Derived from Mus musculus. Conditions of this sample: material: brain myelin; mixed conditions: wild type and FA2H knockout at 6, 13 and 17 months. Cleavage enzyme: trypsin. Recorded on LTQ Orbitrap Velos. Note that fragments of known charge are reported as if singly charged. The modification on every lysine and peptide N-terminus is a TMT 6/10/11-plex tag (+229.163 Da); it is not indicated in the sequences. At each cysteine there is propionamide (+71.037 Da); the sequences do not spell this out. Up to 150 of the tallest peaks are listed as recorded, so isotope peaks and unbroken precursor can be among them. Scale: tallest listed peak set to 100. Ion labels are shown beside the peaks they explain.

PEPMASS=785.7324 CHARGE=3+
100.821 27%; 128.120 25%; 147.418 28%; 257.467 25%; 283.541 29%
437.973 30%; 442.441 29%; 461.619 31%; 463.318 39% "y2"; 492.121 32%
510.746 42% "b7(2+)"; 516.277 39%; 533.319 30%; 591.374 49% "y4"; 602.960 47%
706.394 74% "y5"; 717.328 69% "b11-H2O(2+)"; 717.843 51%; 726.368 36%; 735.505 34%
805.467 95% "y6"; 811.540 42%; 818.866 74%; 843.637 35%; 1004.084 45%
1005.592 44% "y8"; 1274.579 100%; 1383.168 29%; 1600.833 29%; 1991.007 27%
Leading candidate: HGGTYTCMAQTVVDGASK, probability 90%
Modified residues: only the fixed ones
Calculated mass: 2354.1764 Da
Precursor mass error: -0.5 ppm
Explained intensity: 32%
Bond coverage: 6 of 17
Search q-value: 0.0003